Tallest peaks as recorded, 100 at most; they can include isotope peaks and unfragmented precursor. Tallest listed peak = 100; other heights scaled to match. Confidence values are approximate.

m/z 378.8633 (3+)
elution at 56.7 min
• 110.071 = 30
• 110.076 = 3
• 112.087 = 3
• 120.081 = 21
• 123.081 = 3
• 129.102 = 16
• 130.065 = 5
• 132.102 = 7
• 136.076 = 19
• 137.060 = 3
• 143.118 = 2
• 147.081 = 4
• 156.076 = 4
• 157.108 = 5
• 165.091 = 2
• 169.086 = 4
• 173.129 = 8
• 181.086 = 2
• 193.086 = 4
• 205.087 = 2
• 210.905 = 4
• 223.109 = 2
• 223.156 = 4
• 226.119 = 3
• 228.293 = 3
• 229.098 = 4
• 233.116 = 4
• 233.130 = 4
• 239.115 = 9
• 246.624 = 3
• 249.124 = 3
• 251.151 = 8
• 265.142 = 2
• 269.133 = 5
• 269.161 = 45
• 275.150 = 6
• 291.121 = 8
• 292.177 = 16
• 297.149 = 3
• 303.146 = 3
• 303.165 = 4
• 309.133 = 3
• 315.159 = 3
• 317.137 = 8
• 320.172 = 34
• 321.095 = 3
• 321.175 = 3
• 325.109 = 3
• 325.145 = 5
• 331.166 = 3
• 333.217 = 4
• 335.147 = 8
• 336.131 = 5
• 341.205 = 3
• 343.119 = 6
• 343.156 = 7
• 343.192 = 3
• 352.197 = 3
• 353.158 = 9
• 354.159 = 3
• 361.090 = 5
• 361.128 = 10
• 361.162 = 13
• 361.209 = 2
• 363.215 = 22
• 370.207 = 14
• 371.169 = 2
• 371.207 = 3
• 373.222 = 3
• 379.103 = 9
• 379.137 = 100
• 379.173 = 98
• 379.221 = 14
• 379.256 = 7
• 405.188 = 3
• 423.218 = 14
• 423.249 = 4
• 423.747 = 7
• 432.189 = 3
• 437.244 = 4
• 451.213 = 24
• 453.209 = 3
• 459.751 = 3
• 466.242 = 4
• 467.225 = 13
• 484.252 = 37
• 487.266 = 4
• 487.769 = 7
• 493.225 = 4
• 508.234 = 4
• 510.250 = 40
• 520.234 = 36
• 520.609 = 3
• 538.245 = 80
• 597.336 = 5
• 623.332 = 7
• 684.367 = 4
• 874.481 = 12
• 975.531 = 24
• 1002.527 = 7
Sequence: RYMSINTHL (prob. 0.99)
Formula: C49H79N15O14S
Bond coverage: 7 of 8
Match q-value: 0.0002
Order not fixed by the main ion series: R1-Y2
Labelled peaks:
132.102  y1
269.161  y2
370.207  y3
484.252  y4
597.336  y5
684.367  y6
320.172  b2
451.213  b3
538.245  b4
251.151  y2-H2O
352.197  y3-H2O
466.242  y4-H2O
467.225  y4-NH3
303.146  b2-NH3
520.234  b4-H2O
292.177  a2
423.218  a3
510.250  a4
239.115  int(TH)
335.147  int(NTH-H2O)
353.158  int(NTH)
110.071  imm H
112.087  imm R-NH3
136.076  imm Y
321.175  b2 13C
354.159  int(NTH) 13C
371.207  y3 13C

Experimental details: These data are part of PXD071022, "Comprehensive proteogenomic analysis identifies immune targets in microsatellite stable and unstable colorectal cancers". organism=Homo sapiens. Recorded for this sample: material: primary tumor tissue (large intestine); clinical group: colorectal adenocarcinoma; extract: HLA class I peptides (W6/32 immunoprecipitation). Protease treatment was omitted before the peptides were measured. Recorded on Orbitrap Ascend.